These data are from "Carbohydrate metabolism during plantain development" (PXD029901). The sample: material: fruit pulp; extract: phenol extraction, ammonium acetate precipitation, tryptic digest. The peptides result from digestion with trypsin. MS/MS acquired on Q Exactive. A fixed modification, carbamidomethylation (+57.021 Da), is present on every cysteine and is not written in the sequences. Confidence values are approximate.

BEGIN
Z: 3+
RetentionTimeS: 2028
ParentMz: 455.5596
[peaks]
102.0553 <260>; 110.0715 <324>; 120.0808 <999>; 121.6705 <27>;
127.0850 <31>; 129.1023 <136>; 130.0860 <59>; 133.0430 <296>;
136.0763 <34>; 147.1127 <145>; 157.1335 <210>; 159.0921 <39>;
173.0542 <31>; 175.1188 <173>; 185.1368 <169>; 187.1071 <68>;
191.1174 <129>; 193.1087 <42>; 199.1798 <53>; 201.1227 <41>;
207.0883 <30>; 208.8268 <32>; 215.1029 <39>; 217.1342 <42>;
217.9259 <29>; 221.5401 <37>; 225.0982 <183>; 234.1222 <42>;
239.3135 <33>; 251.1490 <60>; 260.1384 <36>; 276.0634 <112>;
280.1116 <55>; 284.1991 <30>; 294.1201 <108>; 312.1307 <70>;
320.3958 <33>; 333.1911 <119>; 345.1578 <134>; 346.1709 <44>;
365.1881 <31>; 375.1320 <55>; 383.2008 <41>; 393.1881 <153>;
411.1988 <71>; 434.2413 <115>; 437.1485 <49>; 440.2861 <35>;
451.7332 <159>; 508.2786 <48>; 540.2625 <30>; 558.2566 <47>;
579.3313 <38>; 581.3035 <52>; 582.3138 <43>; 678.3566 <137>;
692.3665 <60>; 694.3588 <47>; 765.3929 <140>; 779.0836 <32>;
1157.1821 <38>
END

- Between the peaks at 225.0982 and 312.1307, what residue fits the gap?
  The interval measures 87.0325 and matches serine (S), residue mass 87.0320.

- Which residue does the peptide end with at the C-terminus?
  K = lysine.

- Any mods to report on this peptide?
  None.

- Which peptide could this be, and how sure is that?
  SHSVFEPFTWK
Match probability: 99%

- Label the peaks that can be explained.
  [(102.06, "imm E"), (110.07, "imm H"), (120.08, "imm F"), (129.10, "y1-18"), (130.09, "y1-17"), (147.11, "y1"), (159.09, "imm W"), (187.11, "int. SV"), (207.09, "b2-18"), (225.10, "b2"), (294.12, "b3-18"), (312.13, "b3"), (333.19, "y2"), (383.20, "a4"), (393.19, "b4-18"), (411.20, "b4"), (434.24, "y3"), (540.26, "b5-18"), (581.30, "y4"), (678.36, "y5")]

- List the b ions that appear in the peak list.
  b2, b3 and b4.

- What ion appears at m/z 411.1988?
  The signal at m/z 411.1988 is annotated b4: the first 4 residues (SHSV), charge 1+.

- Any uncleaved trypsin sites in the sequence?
  Missed cleavages: none.